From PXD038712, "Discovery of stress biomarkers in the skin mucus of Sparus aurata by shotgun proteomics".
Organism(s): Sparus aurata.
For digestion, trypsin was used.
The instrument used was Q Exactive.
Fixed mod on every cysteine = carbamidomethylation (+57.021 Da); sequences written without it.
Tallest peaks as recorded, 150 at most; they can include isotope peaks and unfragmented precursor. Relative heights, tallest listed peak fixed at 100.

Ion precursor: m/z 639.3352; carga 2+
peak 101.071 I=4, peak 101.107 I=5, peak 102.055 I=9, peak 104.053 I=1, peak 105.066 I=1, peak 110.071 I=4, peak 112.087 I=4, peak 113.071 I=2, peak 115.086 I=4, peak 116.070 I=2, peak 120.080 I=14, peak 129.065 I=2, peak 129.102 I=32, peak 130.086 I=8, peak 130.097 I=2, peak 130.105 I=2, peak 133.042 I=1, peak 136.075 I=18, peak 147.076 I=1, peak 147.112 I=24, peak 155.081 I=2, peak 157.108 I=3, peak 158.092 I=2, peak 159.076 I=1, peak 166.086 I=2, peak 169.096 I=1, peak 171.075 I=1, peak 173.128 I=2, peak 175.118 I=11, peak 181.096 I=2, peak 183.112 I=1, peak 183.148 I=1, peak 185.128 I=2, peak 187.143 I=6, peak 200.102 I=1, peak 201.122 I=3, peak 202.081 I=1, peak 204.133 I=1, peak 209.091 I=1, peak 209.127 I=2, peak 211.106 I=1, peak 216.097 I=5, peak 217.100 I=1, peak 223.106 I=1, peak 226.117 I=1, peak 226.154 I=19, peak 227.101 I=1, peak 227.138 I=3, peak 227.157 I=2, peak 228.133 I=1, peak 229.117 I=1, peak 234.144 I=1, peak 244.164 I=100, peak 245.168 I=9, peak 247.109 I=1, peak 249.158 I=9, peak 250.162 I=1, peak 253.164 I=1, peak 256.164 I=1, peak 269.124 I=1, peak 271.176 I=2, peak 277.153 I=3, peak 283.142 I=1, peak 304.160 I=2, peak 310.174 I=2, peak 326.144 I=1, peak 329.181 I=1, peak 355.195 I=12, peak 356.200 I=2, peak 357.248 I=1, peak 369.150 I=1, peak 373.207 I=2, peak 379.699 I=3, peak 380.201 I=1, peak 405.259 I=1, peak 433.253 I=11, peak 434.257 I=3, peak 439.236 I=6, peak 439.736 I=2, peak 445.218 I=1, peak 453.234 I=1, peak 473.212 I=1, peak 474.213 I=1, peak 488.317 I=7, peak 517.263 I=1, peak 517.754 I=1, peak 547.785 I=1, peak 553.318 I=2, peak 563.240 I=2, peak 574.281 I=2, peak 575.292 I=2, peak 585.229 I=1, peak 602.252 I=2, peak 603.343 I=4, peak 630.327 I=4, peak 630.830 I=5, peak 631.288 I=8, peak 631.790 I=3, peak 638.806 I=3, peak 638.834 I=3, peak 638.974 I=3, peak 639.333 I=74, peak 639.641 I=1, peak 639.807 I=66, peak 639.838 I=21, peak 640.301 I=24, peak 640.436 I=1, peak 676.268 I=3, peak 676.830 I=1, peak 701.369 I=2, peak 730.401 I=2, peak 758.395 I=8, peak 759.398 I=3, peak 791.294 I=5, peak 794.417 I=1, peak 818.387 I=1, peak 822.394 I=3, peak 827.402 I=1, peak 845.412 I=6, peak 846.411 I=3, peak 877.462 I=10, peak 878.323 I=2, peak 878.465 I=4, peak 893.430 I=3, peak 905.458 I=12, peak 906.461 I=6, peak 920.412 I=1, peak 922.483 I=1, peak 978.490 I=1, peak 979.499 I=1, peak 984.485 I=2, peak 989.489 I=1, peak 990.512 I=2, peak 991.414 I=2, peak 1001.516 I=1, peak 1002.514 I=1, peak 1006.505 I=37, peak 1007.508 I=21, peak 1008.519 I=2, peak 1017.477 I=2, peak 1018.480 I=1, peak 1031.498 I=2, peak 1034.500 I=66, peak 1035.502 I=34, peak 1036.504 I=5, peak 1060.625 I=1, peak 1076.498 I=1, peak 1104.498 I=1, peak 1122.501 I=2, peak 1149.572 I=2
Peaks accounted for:
101.11 → immonium K
102.06 → immonium E
112.09 → immonium R-NH3
120.08 → immonium F
129.10 → y1-H2O
130.09 → y1-NH3
130.11 → y1-H2O isotope
136.08 → immonium Y
147.11 → y1
155.08 → internal PG
209.09 → internal EP-H2O
226.15 → y2-H2O
227.10 → internal EP
227.14 → y2-NH3
227.16 → y2-H2O isotope
244.16 → y2
245.17 → y2 isotope
249.16 → a2
250.16 → a2 isotope
269.12 → internal PGN
277.15 → b2
326.14 → internal PGNG
355.20 → y3-H2O
356.20 → y3-H2O isotope
373.21 → y3
379.70 → b7++
380.20 → b7++ isotope
405.26 → a3
433.25 → b3
434.26 → b3 isotope
453.23 → b8++
473.21 → internal PGNGF
517.75 → b9++
602.25 → internal PGNGFE
630.33 → parent-H2O++
630.83 → parent-H2O++ isotope
639.33 → parent++
639.84 → parent++ isotope
701.37 → b6
730.40 → a7
758.40 → b7
759.40 → b7 isotope
827.40 → y8-H2O
845.41 → y8
846.41 → y8 isotope
877.46 → a8
878.47 → a8 isotope
905.46 → b8
906.46 → b8 isotope
984.49 → y9-NH3
1001.52 → y9
1002.51 → y9 isotope
1006.51 → a9
1007.51 → a9 isotope
1008.52 → a9 2nd isotope
1017.48 → b9-NH3
1018.48 → b9-NH3 isotope
1034.50 → b9
1035.50 → b9 isotope
1036.50 → b9 2nd isotope
Proposed peptides:
* YIRPGNGFEPK | 0.99
Modified residues: none | Molecular formula: C59H88N16O16 | Monoisotopic mass: 1276.6564 Da | Precursor mass error: -0.4 ppm | Matched intensity: 70% | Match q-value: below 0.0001